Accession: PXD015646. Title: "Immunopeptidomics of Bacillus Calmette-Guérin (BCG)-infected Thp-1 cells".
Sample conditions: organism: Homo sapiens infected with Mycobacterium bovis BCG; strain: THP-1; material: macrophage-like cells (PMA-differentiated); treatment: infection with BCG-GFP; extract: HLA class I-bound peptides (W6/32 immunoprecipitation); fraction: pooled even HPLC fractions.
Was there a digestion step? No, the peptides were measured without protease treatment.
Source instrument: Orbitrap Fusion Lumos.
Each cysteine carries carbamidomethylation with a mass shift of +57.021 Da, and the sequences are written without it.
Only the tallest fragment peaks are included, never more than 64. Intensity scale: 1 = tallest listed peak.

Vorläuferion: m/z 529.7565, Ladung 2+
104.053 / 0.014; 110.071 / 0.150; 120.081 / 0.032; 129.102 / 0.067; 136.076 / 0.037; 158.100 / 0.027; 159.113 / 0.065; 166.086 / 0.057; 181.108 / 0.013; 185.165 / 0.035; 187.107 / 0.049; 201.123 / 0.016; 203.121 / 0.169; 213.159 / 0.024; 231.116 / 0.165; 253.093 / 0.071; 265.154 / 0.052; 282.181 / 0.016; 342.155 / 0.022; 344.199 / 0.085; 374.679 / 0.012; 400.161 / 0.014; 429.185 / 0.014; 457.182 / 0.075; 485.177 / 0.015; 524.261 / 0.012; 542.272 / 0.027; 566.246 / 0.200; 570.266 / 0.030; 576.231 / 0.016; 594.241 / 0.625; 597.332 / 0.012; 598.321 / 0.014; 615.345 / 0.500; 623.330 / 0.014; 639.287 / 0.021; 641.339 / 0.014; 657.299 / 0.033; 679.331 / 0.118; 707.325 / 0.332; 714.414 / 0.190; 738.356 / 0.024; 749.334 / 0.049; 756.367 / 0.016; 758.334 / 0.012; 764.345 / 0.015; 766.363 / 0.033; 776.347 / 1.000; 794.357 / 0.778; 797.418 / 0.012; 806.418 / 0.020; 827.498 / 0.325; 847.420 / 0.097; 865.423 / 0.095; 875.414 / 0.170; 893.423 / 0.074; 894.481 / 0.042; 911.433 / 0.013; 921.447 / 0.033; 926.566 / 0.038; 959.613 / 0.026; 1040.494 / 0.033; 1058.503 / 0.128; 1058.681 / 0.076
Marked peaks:
166.086: y1
265.154: y2
806.418: y7
921.447: y8
253.093: b2
400.161: b3
457.182: b4
594.241: b5
707.325: b6
794.357: b7
893.423: b8
641.339: y6-H2O
576.231: b5-H2O
776.347: b7-H2O
875.414: b8-H2O
429.185: a4
566.246: a5
679.331: a6
766.363: a7
1058.503: parent
159.113: int. SV-CO
187.107: int. SV
201.123: int. LS
342.155: int. FGH
110.071: imm(H)
120.081: imm(F)
Rank 1: HDFGHLSVF
Confidence: 0.99
Lower-ranked matches: none found
Modifications: none
Chemical formula: C50H67N13O13
Monoisotopic mass: 1057.4981 Da
Precursor mass error: +0.3 ppm
Bond coverage: 8 of 8
Protein: Acyl-CoA (8-3)-desaturase (FADS1, O60427)
Location: 179-187